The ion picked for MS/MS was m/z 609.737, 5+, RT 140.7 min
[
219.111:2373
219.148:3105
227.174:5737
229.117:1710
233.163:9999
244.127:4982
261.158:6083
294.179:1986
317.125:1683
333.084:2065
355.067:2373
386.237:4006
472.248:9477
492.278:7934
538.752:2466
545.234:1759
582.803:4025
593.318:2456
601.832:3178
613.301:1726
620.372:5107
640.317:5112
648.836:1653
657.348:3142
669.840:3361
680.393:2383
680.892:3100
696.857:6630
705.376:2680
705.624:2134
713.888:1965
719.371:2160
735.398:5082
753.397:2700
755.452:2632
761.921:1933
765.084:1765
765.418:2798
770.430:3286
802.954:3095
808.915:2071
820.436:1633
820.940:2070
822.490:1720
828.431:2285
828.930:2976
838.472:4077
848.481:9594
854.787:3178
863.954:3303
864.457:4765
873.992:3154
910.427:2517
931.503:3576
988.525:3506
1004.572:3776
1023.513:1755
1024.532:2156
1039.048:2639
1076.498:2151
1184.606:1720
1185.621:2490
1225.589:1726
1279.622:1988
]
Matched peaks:
294.179: y2
492.278: y4
620.372: y5
735.398: y6
848.481: y7
1004.572: y9
582.803: y10++
1279.622: y11
640.317: y11++
696.857: y12++
753.397: y13++
227.174: b2
770.430: b14++
808.915: y14-NH3++
761.921: b14-NH3++
317.125: internal C[Carbamidomethyl]GV
333.084: internal DC[Carbamidomethyl]G
Best candidate: LIFDGVRKPVSAQQLLDC[Carbamidomethyl]GVLDKPTFK (prob. 90%)
Mods: carbamidomethylation on C18
Formula: C138H226N36O39S
Calculated monoisotopic mass: 3043.6529 Da
Intensity explained: 33%
Cleavages seen: 11 of 26
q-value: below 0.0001
Source protein: Desmoplakin b (LOC115591463, A0A671W225)
Order not fixed by the main ion series: F3-Q14, G19-V20, P24-T25, F26-K27

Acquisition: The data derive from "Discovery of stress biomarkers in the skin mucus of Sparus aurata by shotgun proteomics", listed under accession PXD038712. The sample under study is from Sparus aurata. Gilthead seabream were exposed to mild and more intense levels of different stressors (overcrowding, repeated net-handling, hypoxia) in triplicate tanks, with four fish per tank sampled. Skin mucus proteomes were profiled by shotgun proteomics to find minimally invasive stress biomarkers and stress-related pathway changes. Sample conditions: material: skin mucus; treatment: hypoxia. Digestion protease: trypsin. Acquisition instrument: Q Exactive.